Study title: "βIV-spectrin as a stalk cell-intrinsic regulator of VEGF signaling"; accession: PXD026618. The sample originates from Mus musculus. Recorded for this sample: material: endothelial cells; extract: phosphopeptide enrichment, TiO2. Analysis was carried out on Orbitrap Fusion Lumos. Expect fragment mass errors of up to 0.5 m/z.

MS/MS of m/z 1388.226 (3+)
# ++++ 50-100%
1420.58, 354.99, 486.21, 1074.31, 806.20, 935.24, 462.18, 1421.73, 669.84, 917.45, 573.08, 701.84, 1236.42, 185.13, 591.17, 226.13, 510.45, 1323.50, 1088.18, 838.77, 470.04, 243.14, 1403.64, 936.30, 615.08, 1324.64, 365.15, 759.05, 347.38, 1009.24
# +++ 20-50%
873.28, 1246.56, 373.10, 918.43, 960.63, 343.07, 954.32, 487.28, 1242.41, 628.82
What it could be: unidentified
Observed mass: 4161.656 Da